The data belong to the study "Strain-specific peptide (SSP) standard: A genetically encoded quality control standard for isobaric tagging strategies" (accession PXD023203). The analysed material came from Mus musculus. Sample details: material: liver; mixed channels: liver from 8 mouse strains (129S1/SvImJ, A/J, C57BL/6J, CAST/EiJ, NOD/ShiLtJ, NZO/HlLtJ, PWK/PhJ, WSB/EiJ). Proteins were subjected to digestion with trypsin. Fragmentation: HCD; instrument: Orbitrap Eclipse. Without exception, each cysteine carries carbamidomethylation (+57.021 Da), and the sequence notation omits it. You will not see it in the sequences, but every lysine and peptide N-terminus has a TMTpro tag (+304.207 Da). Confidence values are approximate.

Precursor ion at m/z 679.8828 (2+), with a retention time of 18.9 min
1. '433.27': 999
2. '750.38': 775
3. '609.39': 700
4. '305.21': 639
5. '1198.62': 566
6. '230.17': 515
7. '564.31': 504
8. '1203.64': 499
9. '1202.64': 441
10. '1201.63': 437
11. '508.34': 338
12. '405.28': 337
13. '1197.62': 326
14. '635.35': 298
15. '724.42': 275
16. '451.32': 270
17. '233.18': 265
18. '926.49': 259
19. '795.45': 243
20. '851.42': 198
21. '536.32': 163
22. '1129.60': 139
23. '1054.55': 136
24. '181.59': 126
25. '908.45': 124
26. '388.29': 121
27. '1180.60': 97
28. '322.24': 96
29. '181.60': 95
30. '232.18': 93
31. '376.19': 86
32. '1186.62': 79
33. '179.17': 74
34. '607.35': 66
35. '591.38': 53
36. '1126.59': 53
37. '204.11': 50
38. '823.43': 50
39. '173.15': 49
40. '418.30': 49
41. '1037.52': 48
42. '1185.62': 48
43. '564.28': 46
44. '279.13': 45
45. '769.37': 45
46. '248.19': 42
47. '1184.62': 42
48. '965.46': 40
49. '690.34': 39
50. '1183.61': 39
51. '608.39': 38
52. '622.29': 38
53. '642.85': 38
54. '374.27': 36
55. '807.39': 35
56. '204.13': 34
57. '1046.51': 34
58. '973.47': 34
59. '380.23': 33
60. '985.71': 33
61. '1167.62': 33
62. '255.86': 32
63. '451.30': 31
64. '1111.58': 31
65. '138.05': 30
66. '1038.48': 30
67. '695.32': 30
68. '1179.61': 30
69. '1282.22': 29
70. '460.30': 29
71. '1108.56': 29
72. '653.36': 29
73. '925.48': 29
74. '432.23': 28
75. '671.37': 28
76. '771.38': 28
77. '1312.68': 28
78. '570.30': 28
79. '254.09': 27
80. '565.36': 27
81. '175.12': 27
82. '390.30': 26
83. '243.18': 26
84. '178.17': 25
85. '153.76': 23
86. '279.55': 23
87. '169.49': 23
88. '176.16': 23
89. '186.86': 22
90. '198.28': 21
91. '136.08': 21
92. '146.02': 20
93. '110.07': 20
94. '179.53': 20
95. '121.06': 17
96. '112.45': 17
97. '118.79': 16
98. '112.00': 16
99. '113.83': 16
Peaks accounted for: 305.21 (cleaved tag), 405.28 (a(1)), 433.27 (b(1)), 451.32 (y(1)), 508.34 (y(2)), 536.32 (a(2)), 564.31 (b(2)), 591.38 (y(3)-H2O), 607.35 (a(3)), 609.39 (y(3)), 635.35 (b(3)), 671.37 (prec-NH3++), 724.42 (y(4)), 750.38 (b(4)), 795.45 (y(5)), 823.43 (a(5)), 851.42 (b(5)), 908.45 (b(6)), 926.49 (y(6))
First choice: QMADTGK
Match probability: 99%
Close rivals: nothing close
Elemental formula: C45[13C]14H101N11[15N]4O18S | Calculated mass: 1357.7521 Da | Matched intensity: 51% | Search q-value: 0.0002 | Taxon: Mus musculus